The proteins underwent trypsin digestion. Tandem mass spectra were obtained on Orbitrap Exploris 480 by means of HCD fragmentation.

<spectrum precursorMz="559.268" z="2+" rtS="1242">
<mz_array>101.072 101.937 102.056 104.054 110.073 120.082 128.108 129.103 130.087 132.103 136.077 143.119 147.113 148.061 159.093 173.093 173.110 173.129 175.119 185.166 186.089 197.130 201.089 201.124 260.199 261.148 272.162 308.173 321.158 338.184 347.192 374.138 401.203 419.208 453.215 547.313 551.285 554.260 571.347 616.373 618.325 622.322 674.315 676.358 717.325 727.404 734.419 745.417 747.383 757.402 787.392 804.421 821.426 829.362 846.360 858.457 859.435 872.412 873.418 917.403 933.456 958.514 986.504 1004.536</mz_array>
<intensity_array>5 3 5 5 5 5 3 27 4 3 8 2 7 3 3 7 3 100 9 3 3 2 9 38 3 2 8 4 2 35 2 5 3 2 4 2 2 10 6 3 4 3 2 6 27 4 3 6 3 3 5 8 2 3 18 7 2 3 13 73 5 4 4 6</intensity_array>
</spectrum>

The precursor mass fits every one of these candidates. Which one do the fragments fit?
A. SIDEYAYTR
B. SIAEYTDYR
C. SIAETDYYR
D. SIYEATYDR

B
The b and y ions that match come to 3 for A, 10 for B, 8 for C and 5 for D.

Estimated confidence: 0.90
Peak annotations: 175.119 y1 +R, 338.184 y2 +Y, 453.215 y3 +D, 554.260 y4 +T, 717.325 y5 +Y, 846.360 y6 +E, 917.403 y7 +A, 201.124 b2 +SI, 272.162 b3 +A, 401.203 b4 +E, 321.158 y2-NH3, 173.129 a2, 173.093 AE-CO internal, 201.089 AE internal, 102.056 imm(E), 136.077 imm(Y)